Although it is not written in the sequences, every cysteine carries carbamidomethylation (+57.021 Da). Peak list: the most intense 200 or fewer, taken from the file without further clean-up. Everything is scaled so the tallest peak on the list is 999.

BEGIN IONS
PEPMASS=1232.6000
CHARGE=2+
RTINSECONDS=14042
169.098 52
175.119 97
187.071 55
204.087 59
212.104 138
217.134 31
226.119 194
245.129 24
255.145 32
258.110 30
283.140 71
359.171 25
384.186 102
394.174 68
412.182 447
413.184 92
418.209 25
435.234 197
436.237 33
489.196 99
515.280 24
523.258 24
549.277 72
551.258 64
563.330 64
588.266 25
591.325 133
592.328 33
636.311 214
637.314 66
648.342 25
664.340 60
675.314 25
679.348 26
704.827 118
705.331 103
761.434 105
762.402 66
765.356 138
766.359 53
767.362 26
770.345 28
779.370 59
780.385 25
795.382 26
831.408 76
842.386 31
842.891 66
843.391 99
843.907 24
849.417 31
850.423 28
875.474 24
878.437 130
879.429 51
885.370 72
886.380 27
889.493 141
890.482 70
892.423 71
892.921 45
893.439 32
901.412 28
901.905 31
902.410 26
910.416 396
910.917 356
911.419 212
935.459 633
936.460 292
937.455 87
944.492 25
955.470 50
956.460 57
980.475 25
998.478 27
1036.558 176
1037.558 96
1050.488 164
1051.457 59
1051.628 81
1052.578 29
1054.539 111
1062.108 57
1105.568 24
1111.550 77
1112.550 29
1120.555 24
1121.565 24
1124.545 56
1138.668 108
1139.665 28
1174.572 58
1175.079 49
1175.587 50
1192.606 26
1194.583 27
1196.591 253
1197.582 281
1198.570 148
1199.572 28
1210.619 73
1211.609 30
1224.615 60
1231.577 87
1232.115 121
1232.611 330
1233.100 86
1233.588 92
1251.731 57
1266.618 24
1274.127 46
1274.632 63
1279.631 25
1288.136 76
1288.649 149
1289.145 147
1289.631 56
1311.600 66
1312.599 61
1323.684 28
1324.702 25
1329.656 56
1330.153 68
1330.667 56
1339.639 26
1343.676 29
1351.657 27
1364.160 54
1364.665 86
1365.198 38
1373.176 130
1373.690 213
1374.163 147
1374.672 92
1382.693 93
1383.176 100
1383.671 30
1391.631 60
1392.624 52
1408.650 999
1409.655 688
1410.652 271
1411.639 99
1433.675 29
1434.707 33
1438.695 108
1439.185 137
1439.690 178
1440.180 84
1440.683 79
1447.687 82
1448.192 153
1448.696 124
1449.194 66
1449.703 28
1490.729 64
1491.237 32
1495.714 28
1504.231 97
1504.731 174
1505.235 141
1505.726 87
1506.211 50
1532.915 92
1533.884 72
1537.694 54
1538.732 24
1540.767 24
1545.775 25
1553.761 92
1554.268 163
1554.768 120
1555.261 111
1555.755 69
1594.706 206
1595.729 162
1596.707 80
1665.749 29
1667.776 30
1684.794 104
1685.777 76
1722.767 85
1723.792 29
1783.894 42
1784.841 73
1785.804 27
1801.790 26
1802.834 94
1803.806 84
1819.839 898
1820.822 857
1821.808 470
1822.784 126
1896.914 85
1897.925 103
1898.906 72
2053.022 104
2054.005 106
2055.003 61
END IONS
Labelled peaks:
ion	m/z
y1	175.119
y3	435.234
y4	549.277
y5	636.311
y6	765.356
y7	878.437
y8	935.459
y9	1050.488
y11	1311.600
y12	1408.650
y12++	704.827
y13	1537.694
y14	1594.706
y15	1665.749
y16	1722.767
y17	1819.839
y17++	910.416
y3-NH3	418.209
y12-NH3	1391.631
y17-H2O++	901.412
internal PGA	226.119
internal AGE	258.110
internal PGAG	283.140
internal PNF	359.171
internal PGAGE	412.182
internal PGAGE isotope	413.184
y3 isotope	436.237
y5 isotope	637.314
y12++ isotope	705.331
y6 isotope	766.359
y6 2nd isotope	767.362
y17++ isotope	910.917
y17++ 2nd isotope	911.419
y8 isotope	936.460
y11 isotope	1312.599
y12-NH3 isotope	1392.624
y12 isotope	1409.655
y12 2nd isotope	1410.652
Top candidate: ITSMLVPGAGEPNFDGLESNPYR [confident]
Chemical formula: C108H166N28O36S
Calculated monoisotopic mass: 2463.1740 Da
Explained intensity: 37%
Cleavages seen: 15 of 22
Source protein: WD repeat-containing protein 46 (WDR46, O15213)
Order not shown by the fragments: I1-V6, N13-F14, P21-Y22

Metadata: The biological material was derived from Homo sapiens. The sample: strain: OVISE; material: cultured cells; genotype: ARID1A mutant with tet-inducible wild-type ARID1A; treatment: vehicle (DMSO); time: 96 h; medium: RPMI 1640 with 10% fetal calf serum. Fragmentation | HCD.